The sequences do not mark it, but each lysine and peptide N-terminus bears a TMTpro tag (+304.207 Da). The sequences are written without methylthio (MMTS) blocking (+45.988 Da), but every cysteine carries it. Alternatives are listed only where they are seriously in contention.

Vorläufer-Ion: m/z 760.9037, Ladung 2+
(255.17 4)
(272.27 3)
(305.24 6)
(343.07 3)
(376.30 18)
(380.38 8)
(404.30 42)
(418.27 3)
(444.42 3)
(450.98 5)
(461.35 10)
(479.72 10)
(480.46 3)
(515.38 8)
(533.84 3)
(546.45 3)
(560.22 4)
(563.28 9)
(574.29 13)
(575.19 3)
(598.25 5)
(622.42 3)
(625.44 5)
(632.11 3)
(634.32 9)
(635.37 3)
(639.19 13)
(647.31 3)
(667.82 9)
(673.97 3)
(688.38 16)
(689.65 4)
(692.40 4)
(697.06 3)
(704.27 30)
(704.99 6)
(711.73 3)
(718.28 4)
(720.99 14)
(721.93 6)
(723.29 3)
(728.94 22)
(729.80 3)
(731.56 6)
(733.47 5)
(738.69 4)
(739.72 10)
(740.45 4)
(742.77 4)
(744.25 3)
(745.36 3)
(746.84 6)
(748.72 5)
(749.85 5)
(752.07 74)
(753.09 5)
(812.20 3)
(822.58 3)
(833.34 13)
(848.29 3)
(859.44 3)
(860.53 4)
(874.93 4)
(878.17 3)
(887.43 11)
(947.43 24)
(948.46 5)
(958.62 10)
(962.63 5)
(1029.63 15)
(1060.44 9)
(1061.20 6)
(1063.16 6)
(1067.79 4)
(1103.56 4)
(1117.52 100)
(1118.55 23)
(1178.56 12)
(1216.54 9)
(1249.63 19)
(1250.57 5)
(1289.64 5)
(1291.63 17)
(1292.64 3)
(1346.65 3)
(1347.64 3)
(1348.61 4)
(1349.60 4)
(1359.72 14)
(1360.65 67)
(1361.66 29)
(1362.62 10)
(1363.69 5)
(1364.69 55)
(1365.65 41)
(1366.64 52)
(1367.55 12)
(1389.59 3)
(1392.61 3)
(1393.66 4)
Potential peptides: {"VGLNAQAACAPR": "99%"}
PTMs: only the fixed ones | Chemical formula: C57[13C]7H110N18[15N]2O18S2 | Theoretical neutral mass: 1519.7924 Da | Precursor mass error: +0.3 ppm | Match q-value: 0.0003 | Order not shown by the fragments: A5-Q6
Peak annotations: 272.27 y2 | 563.28 y5 | 634.32 y6 | 833.34 y8 | 947.43 y9 | 1060.44 y10 | 1117.52 y11 | 404.30 b1 | 461.35 b2 | 574.29 b3 | 688.38 b4 | 887.43 b6 | 958.62 b7 | 1029.63 b8 | 1178.56 b9 | 1249.63 b10 | 1346.65 b11 | 255.17 y2-17 | 745.36 y7-17 | 376.30 a1 | 546.45 a3 | 752.07 prec-18(2+) | 575.19 b3 13C | 635.37 y6 13C | 948.46 y9 13C | 1118.55 y11 13C | 1250.57 b10 13C

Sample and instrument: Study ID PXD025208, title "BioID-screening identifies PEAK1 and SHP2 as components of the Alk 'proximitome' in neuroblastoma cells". Origin (species): Homo sapiens. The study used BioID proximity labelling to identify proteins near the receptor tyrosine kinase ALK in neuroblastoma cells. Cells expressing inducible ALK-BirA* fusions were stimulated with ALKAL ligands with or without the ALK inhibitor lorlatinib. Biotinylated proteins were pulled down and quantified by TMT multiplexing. Recorded for this sample: strain: neuroblastoma cell line expressing inducible ALK-BirA*; material: cells; extract: streptavidin pull-down of biotinylated proteins. Digest: trypsin. Instrument: Orbitrap Fusion Lumos (fragmentation by CID). The fragment scans are low resolution (about ±0.5 m/z).